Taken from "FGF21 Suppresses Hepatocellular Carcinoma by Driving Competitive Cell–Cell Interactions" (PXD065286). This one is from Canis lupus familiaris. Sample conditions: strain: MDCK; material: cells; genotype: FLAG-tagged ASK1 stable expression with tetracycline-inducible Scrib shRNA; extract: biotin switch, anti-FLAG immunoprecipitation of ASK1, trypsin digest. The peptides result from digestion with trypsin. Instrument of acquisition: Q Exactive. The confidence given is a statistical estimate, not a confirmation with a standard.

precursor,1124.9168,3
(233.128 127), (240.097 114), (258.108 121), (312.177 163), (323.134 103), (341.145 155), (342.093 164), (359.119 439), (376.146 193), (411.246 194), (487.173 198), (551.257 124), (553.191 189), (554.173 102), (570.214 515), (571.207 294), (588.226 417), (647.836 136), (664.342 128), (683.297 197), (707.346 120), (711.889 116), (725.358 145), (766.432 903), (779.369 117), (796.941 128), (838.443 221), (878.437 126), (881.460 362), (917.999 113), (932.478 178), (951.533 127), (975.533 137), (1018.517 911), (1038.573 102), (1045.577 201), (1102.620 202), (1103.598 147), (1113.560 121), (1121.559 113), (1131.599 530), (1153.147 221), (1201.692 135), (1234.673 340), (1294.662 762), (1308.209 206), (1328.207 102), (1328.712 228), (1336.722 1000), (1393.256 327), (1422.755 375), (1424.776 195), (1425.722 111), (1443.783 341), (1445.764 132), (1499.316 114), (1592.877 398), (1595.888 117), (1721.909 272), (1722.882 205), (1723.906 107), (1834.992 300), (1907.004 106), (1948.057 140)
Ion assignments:
312.177	y2
411.246	y3
766.432	y6
881.460	y7
1018.517	y8
1131.599	y9
1294.662	y10
647.836	y10++
1422.755	y11
711.889	y11++
1592.877	y13
796.941	y13++
1721.909	y14
1834.992	y15
917.999	y15++
1948.057	y16
1038.573	y17++
1102.620	y18++
1153.147	y19++
1234.673	y20++
1308.209	y21++
1336.722	y22++
1393.256	y23++
1443.783	y24++
359.119	b3
487.173	b4
588.226	b5
1121.559	b19++
1328.207	y22-NH3++
1499.316	y25-NH3++
342.093	b3-NH3
570.214	b5-H2O
571.207	b5-NH3
683.297	b6-H2O
240.097	int EQ-H2O
258.108	int EQ
1328.712	y22-NH3++ isotope
Proposed peptides:
  DNEQTIGFYTKQILEGLKYLHDNQIVHR (confidence 0.99)
Molecular formula: C151H234N42O46; Explained intensity: 75%; Bonds covered: 21 of 27; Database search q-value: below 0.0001; Protein match: mitogen-activated protein kinase kinase kinase (MAP3K5, A0A8C0M897); Residues: 767-794; Protein's organism: Canis lupus; Residues whose order the peaks leave open: D1-E3, G16-L17, N23-I25, H27-R28